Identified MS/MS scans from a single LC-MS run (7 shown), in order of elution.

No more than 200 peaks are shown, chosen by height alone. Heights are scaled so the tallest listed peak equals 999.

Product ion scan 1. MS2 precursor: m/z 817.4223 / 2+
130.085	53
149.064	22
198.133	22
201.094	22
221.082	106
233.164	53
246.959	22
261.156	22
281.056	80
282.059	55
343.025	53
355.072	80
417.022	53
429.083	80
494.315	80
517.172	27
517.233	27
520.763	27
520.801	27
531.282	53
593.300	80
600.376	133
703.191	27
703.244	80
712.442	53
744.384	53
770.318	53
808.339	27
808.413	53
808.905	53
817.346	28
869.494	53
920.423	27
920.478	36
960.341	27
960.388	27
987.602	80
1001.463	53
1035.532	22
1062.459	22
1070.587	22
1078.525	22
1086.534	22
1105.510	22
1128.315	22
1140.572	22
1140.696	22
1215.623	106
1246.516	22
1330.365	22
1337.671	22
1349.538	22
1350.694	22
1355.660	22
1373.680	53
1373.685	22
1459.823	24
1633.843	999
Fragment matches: y_4 = 494.315, y_11 = 1215.623, y_13 +AS = 1373.685, b_2 +LF = 261.156, b_13 = 1350.694, b_14^2 +H = 744.384, y_1-NH3 = 130.085, y_10-H2O = 1140.572, y_13-H2O = 1355.660, a_2 = 233.164, p-H2O^2 = 808.413, p-NH3^2 = 808.905, p = 1633.843
Match: LFASGSTTC[Carbamidomethyl]SKPIHK (confidence 0.90)

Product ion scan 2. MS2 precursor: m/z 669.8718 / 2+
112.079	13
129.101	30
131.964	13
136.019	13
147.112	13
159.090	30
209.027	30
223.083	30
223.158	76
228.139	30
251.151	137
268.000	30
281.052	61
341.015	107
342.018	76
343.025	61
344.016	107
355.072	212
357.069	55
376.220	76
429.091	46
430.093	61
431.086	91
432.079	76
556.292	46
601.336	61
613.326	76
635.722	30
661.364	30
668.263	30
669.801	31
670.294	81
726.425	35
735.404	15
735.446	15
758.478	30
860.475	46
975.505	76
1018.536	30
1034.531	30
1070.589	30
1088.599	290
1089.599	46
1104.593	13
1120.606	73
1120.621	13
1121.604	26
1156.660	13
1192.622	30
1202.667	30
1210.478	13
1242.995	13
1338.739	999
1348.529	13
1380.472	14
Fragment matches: y_1 +K = 147.112, y_4 +ASA = 376.220, y_8 = 860.475, y_9 +D = 975.505, y_10 +I = 1088.599, y_11^2 +L = 601.336, b_2 +HL = 251.151, b_6 = 735.404, b_11 = 1192.622, y_1-H2O = 129.101, y_10-H2O = 1070.589, a_2 = 223.158, p-NH3^2 = 661.364, y_10 M+1 = 1089.599
Match: HLIDQKIDASAK (confidence 0.99)

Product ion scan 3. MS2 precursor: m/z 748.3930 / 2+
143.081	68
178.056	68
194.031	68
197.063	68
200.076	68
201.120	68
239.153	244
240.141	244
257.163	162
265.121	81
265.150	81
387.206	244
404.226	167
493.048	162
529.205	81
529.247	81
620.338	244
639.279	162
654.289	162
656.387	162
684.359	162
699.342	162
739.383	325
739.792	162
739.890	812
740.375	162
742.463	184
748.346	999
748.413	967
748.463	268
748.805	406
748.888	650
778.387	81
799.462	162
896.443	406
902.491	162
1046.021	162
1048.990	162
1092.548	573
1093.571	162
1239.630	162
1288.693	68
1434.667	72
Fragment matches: y_8 = 896.443, y_10 +PV = 1092.548, y_11 +F = 1239.630, y_12^2 +K = 684.359, b_2 +QK = 257.163, b_3 +F = 404.226, b_2-H2O = 239.153, b_3-NH3 = 387.206, p-H2O^2 = 739.383, p-NH3^2 = 739.890
Match: QKFPVTETYSAPK (confidence 0.90)

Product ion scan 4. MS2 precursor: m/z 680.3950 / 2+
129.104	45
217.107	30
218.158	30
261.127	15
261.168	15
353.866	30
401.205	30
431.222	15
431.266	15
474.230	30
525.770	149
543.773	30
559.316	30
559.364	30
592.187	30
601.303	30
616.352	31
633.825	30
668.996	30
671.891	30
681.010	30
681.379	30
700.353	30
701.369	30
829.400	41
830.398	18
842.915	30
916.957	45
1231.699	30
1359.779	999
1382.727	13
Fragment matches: y_11 = 1231.699, y_11^2 = 616.352, b_4 = 431.266, b_5 +Q = 559.316, p-NH3^2 = 671.891, p = 1359.779
Match: KSSKQELLDLAK (confidence 0.90)

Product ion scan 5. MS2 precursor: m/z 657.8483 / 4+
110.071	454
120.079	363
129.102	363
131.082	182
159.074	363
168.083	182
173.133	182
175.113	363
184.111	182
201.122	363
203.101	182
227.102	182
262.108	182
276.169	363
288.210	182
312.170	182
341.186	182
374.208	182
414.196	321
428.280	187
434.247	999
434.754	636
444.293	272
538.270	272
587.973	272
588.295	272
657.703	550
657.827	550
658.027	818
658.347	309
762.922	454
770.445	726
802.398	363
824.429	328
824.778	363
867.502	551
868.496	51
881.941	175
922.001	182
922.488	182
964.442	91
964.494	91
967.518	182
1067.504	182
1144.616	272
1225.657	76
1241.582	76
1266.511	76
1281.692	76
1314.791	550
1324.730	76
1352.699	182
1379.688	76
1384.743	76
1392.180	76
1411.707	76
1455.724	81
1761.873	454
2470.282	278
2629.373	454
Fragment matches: y_8 = 770.445, y_9 +P = 867.502, y_9^2 = 434.247, y_15^2 = 762.922, y_19^2 = 967.518, y_23 = 2470.282, b_2 +SA = 159.074, b_11 = 1241.582, b_13 +GL = 1411.707, b_15^2 +VH = 824.429, b_16 +N = 1761.873, b_16^3 = 587.973, y_1-H2O = 129.102, y_10-NH3 = 964.494, a_2 = 131.082, Imm-H = 110.071, Imm-F = 120.079
Match: SAFNFKPNPTHGLVHNPPASAPSLK (confidence 0.90)

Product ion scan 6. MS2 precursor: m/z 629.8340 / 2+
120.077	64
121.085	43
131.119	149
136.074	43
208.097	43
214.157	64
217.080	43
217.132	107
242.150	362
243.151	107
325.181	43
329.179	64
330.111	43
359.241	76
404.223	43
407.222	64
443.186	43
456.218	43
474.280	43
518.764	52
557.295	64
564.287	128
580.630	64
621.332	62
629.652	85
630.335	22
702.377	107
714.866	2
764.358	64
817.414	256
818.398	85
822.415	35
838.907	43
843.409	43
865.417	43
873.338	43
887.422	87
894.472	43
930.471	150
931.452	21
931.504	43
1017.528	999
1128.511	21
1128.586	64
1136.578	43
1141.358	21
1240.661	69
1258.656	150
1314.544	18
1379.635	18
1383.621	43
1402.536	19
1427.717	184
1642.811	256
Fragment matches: y_3 +LAR = 359.241, y_6 +DLD = 702.377, y_7 +D = 817.414, y_8 +L = 930.471, y_9 +S = 1017.528, b_2 +IQ = 242.150, b_3 +S = 329.179, b_5 +LD = 557.295, y_10-H2O^2 = 564.287, a_2 = 214.157, p-NH3^2 = 621.332, b_2 M+1 = 243.151
Match: IQSLDDLDLAR (confidence 0.99)

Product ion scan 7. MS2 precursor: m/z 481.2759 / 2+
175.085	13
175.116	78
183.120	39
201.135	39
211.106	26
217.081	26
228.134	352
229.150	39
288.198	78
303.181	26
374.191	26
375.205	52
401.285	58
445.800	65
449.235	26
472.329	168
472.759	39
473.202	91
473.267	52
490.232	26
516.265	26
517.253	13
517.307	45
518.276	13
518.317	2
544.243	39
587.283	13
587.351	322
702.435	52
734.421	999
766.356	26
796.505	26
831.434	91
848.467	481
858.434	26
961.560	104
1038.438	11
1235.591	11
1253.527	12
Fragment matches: y_1 +R = 175.116, y_2 +L = 288.198, y_3 +L = 401.285, y_4 +A = 472.329, y_5 +D = 587.351, y_6 +F = 734.421, y_7 +N = 848.467, b_2 +IN = 228.134, b_3 +F = 375.205, b_4 +D = 490.232, y_7-NH3 = 831.434, b_2-NH3 = 211.106, b_4-NH3 = 473.202, b_5-NH3 = 544.243, p-NH3^2 = 472.759
Match: INFDALLR (confidence 0.99)

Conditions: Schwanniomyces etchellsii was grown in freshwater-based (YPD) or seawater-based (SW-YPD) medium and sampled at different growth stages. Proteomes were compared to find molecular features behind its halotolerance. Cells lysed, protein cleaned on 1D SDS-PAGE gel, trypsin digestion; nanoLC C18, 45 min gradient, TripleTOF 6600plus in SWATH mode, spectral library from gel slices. Experimental condition: organism: Schwanniomyces etchellsii; strain: CECT 11406; material: yeast cells. The digestion used trypsin. Spectrometer: TripleTOF 6600+.